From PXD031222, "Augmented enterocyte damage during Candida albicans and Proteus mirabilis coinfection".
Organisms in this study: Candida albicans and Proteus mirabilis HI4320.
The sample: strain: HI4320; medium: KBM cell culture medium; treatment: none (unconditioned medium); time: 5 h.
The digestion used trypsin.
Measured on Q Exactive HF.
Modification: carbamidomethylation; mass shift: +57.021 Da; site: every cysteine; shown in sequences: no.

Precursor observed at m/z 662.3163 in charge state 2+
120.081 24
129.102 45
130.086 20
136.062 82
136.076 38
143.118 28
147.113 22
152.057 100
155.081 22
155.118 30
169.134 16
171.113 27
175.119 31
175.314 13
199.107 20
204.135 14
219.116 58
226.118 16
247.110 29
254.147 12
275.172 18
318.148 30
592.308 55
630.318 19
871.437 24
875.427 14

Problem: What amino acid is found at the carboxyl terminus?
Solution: K, that is, lysine.

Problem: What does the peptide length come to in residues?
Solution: Residue count: 13.

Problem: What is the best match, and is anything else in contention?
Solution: M[Oxidation]VAEGVEPGYAGK
Certainty: 99%

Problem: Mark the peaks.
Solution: y1 at 147.11 | y2 at 204.14 | y3 at 275.17 | y6 at 592.31 | b2 at 247.11 | b3 at 318.15 | y1-H2O at 129.10 | y1-NH3 at 130.09 | b3-CH4SO at 254.15 | a2 at 219.12 | parent-CH4SO++ at 630.32 | imm. Y at 136.08

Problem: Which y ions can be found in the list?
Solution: y1, y2, y3 and y6.

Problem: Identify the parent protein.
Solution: Ketol-acid reductoisomerase (NADP(+)) (ilvC, B4F1U6, Proteus mirabilis), residues 240 to 252.